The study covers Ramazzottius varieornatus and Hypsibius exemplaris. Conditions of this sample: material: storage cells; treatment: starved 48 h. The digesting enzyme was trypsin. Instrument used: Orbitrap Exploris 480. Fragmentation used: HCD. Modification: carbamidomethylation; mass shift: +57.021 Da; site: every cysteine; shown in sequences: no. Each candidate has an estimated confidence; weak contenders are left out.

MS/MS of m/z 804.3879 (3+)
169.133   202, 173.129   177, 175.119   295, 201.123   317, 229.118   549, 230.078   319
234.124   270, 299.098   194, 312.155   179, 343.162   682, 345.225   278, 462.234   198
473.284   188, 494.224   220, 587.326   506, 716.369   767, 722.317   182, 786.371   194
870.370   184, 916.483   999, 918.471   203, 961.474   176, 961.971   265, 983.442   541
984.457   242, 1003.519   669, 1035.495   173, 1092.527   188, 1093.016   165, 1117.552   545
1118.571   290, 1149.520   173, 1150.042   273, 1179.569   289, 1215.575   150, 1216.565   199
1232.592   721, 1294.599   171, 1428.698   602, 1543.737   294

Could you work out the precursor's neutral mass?
The calculation (m/z − 1.00728) × 3 returns 2410.142 Da.

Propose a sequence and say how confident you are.
  IDNFSYKDPVDNSLSENQGIR, 99%

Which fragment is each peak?
y1 175.119
a2 201.123
b2 229.118
internal DN 230.078
internal DPV 312.155
b3 343.162
y3 345.225
y4 473.284
internal SYKD 494.224
y5 587.326
y6 716.369
b6-H2O 722.317
y7-NH3 786.371
y8 916.483
y17++ 961.474
y17++ isotope 961.971
b8 983.442
y9 1003.519
y10 1117.552
b10 1179.569
y11 1232.592
b11 1294.599
y13 1428.698
y14 1543.737

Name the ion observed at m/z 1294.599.
m/z 1294.599 is assigned as b11, that is, the first 11 residues (IDNFSYKDPVD), charge 1+.